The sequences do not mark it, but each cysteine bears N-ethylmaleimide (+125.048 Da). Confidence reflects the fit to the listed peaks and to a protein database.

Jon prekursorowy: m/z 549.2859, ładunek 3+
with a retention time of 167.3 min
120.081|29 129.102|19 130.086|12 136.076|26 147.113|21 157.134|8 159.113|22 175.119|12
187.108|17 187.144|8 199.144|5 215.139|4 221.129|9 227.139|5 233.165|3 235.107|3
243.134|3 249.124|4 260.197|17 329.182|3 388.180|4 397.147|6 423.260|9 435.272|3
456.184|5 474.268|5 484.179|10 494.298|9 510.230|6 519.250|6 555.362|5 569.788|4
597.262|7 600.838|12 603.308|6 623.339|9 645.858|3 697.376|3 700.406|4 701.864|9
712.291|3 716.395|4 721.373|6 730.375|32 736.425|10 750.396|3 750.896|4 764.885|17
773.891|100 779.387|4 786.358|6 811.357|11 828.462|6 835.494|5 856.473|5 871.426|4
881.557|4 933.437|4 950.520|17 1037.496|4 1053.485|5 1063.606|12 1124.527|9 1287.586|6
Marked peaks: y14++ = 773.891, y13++ = 730.375, imm(Y) = 136.076, a2 = 159.113, y1 = 147.113, y1-H2O = 129.102, b2 = 187.108, y8 = 950.520, y14-H2O++ = 764.885, y2 = 260.197, y9 = 1063.606, y10++ = 600.838, y1-NH3 = 130.086, b8 = 811.357, y6 = 736.425, y12++ = 701.864, y4 = 494.298, y5 = 623.339, y3 = 423.260, internal-GSDH = 397.147, y13-H2O++ = 721.373, y7 = 835.494, internal-LE-CO = 215.139, internal-AY = 235.107, internal-LE = 243.134
What it could be: {"VSGSDHLDVLEAYLK": "99%"}
Monoisotopic mass: 1644.8359 Da; Precursor error: -0.0 ppm; Intensity explained: 64%; Protein: Telomere-associated protein RIF1 (Rif1, Q9XZ34); Species: Drosophila melanogaster; Measured neutral mass: 1644.836 Da; Residues whose order the peaks leave open: S4-D5

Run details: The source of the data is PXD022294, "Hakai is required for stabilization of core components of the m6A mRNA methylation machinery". The sample was sourced from Drosophila melanogaster. The proteins were cleaved with trypsin. Instrument used: Q Exactive Plus. Fragmentation used: HCD.